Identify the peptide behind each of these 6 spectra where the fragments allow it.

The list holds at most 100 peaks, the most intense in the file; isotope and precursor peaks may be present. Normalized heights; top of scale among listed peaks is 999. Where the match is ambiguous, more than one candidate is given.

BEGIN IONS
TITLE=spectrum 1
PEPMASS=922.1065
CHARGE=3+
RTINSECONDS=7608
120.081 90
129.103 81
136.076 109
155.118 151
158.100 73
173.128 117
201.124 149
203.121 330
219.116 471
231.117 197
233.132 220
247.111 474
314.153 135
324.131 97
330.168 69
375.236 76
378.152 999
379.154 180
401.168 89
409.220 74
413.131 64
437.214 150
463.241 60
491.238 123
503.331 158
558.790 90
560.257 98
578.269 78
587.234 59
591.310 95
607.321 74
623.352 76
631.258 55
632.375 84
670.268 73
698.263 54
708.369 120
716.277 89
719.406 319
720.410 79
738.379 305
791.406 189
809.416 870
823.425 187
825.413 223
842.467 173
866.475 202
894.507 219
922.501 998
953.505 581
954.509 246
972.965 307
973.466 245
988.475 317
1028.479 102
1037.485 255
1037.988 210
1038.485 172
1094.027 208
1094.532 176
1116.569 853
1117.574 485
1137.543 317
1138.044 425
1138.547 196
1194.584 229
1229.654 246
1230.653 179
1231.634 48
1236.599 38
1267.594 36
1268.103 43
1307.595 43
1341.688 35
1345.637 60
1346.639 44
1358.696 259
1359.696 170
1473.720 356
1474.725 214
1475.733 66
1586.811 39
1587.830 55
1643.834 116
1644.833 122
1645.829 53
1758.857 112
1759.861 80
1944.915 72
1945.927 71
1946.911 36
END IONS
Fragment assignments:
| m/z | ion |
|---|---|
| 503.331 | y4 |
| 632.375 | y5 |
| 719.406 | y6 |
| 866.475 | y7 |
| 953.505 | y8 |
| 1116.569 | y9 |
| 558.790 | y9^2+ |
| 1229.654 | y10 |
| 1358.696 | y11 |
| 1473.720 | y12 |
| 1586.811 | y13 |
| 1643.834 | y14 |
| 1758.857 | y15 |
| 1944.915 | y17 |
| 972.965 | y17^2+ |
| 1037.485 | y18^2+ |
| 1094.027 | y19^2+ |
| 1137.543 | y20^2+ |
| 247.111 | b2 |
| 378.152 | b3 |
| 491.238 | b4 |
| 578.269 | b5 |
| 129.103 | y1-H2O |
| 1028.479 | y18-H2O^2+ |
| 314.153 | b3-CH4SO |
| 560.257 | b5-H2O |
| 219.116 | a2 |
| 463.241 | a4 |
| 173.128 | internal-IS-CO |
| 201.124 | internal-IS |
| 203.121 | internal-VM-CO |
| 231.117 | internal-VM |
| 330.168 | internal-SLE |
| 401.168 | internal-DGLD |
| 120.081 | F immonium |
| 136.076 | Y immonium |
| 379.154 | b3 iso1 |
| 720.410 | y6 iso1 |
| 954.509 | y8 iso1 |
| 973.466 | y17^2+ iso1 |
| 1037.988 | y18^2+ iso1 |
| 1038.485 | y18^2+ iso2 |
| 1094.532 | y19^2+ iso1 |
| 1117.574 | y9 iso1 |
| 1138.044 | y20^2+ iso1 |
| 1138.547 | y20^2+ iso2 |
| 1230.653 | y10 iso1 |
| 1359.696 | y11 iso1 |
| 1474.725 | y12 iso1 |
| 1475.733 | y12 iso2 |
| 1644.833 | y14 iso1 |
| 1645.829 | y14 iso2 |
| 1759.861 | y15 iso1 |
| 1945.927 | y17 iso1 |
Ranking:
1. M[Oxidation]VMISLEGEDGLDEIYSFSESLRK [likely]
2. MVM[Oxidation]ISLEGEDGLDEIYSFSESLRK [long shot]
These differ only in where the modification sits.

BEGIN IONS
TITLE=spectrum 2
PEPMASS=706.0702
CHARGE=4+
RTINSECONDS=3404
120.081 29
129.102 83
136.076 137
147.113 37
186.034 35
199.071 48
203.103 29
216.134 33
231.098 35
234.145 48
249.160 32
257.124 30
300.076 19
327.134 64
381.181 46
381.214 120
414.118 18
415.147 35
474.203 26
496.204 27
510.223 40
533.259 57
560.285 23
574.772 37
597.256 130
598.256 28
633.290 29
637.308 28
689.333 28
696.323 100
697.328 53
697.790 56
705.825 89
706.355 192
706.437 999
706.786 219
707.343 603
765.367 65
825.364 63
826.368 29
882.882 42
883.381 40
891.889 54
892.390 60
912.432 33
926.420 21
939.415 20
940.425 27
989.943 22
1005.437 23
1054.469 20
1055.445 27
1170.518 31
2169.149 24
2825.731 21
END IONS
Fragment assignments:
| m/z | ion |
|---|---|
| 147.113 | y1 |
| 381.181 | y3 |
| 510.223 | y4 |
| 597.256 | y5 |
| 696.323 | y6 |
| 825.364 | y7 |
| 926.420 | y8 |
| 1005.437 | b9 |
| 891.889 | b15^2+ |
| 129.102 | y1-H2O |
| 533.259 | y5-CH4SO |
| 199.071 | b2-H2O |
| 415.147 | b4-H2O |
| 882.882 | b15-H2O^2+ |
| 939.415 | b16-H2O^2+ |
| 989.943 | b17-H2O^2+ |
| 1054.469 | b18-H2O^2+ |
| 203.103 | internal-TE-CO |
| 216.134 | internal-SK |
| 231.098 | internal-TE |
| 136.076 | Y immonium |
| 598.256 | y5 iso1 |
| 697.328 | y6 iso1 |
| 826.368 | y7 iso1 |
| 883.381 | b15-H2O^2+ iso1 |
| 892.390 | b15^2+ iso1 |
Ranking:
1. ESESVSKEEKEQNYDLTEVSESM[Oxidation]K [very likely]
Calculated mass: 2820.2495 Da

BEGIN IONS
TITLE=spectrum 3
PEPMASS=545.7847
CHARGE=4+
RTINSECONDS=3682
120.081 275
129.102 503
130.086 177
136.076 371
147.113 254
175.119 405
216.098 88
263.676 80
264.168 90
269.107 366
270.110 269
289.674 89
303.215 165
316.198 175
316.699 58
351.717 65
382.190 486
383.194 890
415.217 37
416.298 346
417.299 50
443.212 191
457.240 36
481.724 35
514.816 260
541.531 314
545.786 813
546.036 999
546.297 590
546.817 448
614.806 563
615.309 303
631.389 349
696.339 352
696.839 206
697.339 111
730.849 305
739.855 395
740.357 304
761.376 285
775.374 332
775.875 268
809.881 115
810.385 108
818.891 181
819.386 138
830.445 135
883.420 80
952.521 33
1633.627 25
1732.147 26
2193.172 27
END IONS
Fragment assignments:
| m/z | ion |
|---|---|
| 175.119 | y1 |
| 303.215 | y2 |
| 416.298 | y3 |
| 631.389 | y5 |
| 316.198 | y5^2+ |
| 351.717 | y6^2+ |
| 739.855 | b12^2+ |
| 775.374 | b13^2+ |
| 818.891 | b14^2+ |
| 264.168 | y4-NH3^2+ |
| 730.849 | b12-H2O^2+ |
| 541.531 | parent-NH3^4+ |
| 545.786 | parent^4+ |
| 216.098 | internal-SQ |
| 136.076 | Y immonium |
| 316.699 | y5^2+ iso1 |
| 417.299 | y3 iso1 |
| 546.036 | parent^4+ iso1 |
| 740.357 | b12^2+ iso1 |
| 775.875 | b13^2+ iso1 |
| 819.386 | b14^2+ iso1 |
Ranking:
1. HHVRLTYQNAEEASQIKR [very likely]
Calculated mass: 2179.1246 Da

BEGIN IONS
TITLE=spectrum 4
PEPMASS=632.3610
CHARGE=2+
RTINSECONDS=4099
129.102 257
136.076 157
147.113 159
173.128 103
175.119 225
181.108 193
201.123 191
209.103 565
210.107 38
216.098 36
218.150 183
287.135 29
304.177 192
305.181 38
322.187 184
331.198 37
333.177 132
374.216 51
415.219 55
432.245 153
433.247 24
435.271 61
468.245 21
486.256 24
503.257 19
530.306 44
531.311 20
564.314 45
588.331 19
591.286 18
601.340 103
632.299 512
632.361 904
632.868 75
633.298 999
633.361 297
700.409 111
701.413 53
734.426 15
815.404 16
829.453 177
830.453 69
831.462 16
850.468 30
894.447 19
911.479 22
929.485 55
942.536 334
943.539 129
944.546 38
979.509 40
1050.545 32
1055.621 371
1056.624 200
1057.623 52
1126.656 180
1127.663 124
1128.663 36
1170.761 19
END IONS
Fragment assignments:
| m/z | ion |
|---|---|
| 175.119 | y1 |
| 530.306 | y5 |
| 601.340 | y6 |
| 700.409 | y7 |
| 829.453 | y8 |
| 942.536 | y9 |
| 1055.621 | y10 |
| 1126.656 | y11 |
| 209.103 | b2 |
| 322.187 | b3 |
| 435.271 | b4 |
| 564.314 | b5 |
| 734.426 | b7 |
| 304.177 | b3-H2O |
| 181.108 | a2 |
| 632.361 | parent^2+ |
| 210.107 | b2 iso1 |
| 305.181 | b3-H2O iso1 |
| 531.311 | y5 iso1 |
| 632.868 | parent^2+ iso1 |
| 701.413 | y7 iso1 |
| 830.453 | y8 iso1 |
| 831.462 | y8 iso2 |
| 943.539 | y9 iso1 |
| 944.546 | y9 iso2 |
| 1056.624 | y10 iso1 |
| 1057.623 | y10 iso2 |
| 1127.663 | y11 iso1 |
| 1128.663 | y11 iso2 |
Ranking:
1. HAILEVAGGQLR [near certain]
Calculated mass: 1262.7095 Da

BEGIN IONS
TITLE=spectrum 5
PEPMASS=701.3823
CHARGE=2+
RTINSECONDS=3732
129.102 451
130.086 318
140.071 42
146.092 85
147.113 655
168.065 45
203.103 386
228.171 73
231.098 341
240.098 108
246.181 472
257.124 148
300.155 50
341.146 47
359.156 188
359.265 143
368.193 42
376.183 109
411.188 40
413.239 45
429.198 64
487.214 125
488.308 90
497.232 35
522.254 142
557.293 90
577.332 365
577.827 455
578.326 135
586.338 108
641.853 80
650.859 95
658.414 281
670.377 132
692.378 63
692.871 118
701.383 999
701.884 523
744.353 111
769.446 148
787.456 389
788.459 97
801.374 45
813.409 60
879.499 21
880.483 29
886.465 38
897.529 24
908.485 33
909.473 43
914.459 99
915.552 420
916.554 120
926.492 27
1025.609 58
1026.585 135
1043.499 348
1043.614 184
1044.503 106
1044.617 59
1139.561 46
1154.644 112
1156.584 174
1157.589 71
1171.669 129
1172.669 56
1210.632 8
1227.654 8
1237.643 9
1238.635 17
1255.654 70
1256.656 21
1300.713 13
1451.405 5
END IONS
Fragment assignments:
| m/z | ion |
|---|---|
| 147.113 | y1 |
| 246.181 | y2 |
| 359.265 | y3 |
| 1171.669 | y11 |
| 586.338 | y11^2+ |
| 1300.713 | y12 |
| 650.859 | y12^2+ |
| 231.098 | b2 |
| 1043.499 | b10 |
| 1156.584 | b11 |
| 1255.654 | b12 |
| 129.102 | y1-H2O |
| 130.086 | y1-NH3 |
| 228.171 | y2-H2O |
| 1154.644 | y11-NH3 |
| 577.332 | y11-H2O^2+ |
| 577.827 | y11-NH3^2+ |
| 641.853 | y12-H2O^2+ |
| 1139.561 | b11-NH3 |
| 1237.643 | b12-H2O |
| 1238.635 | b12-NH3 |
| 203.103 | a2 |
| 1227.654 | a12 |
| 692.378 | parent-H2O^2+ |
| 692.871 | parent-NH3^2+ |
| 701.383 | parent^2+ |
| 578.326 | y11-NH3^2+ iso1 |
| 701.884 | parent^2+ iso1 |
| 1044.503 | b10 iso1 |
| 1157.589 | b11 iso1 |
| 1172.669 | y11 iso1 |
| 1256.656 | b12 iso1 |
Ranking:
1. TESIAVQAENLVK [very likely]
Calculated mass: 1400.7511 Da

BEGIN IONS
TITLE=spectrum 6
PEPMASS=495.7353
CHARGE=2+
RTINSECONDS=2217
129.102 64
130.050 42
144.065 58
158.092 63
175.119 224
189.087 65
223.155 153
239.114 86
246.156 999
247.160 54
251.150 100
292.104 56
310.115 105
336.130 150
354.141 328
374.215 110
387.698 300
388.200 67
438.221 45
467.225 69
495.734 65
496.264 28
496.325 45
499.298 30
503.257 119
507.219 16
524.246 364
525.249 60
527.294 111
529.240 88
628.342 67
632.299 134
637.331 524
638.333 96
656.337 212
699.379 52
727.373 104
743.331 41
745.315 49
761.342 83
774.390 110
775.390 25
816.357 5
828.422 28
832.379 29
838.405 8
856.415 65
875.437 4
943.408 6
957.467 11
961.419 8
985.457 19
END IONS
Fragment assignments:
| m/z | ion |
|---|---|
| 175.119 | y1 |
| 246.156 | y2 |
| 524.246 | y4 |
| 637.331 | y5 |
| 774.390 | y6 |
| 387.698 | y6^2+ |
| 875.437 | y7 |
| 438.221 | y7^2+ |
| 354.141 | b3 |
| 467.225 | b4 |
| 745.315 | b6 |
| 816.357 | b7 |
| 158.092 | y1-NH3 |
| 507.219 | y4-NH3 |
| 336.130 | b3-H2O |
| 189.087 | a2 |
| 495.734 | parent^2+ |
| 223.155 | internal-HI-CO |
| 239.114 | internal-TH |
| 251.150 | internal-HI |
| 529.240 | internal-HIYD |
| 247.160 | y2 iso1 |
| 388.200 | y6^2+ iso1 |
| 525.249 | y4 iso1 |
| 638.333 | y5 iso1 |
| 775.390 | y6 iso1 |
Ranking:
1. DTHIYDAR [near certain]
Calculated mass: 989.4567 Da

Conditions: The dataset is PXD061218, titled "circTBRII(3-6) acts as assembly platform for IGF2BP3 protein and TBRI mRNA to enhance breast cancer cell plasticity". The specimen is from Homo sapiens. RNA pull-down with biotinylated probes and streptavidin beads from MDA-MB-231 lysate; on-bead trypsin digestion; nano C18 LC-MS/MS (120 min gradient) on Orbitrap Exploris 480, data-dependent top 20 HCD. Recorded for this sample: strain: MDA-MB-231; material: cell lysate; extract: RNA pull-down with biotinylated antisense probe, on-bead tryptic digest. The peptides result from digestion with trypsin. How were the spectra acquired? On Orbitrap Exploris 480, using HCD.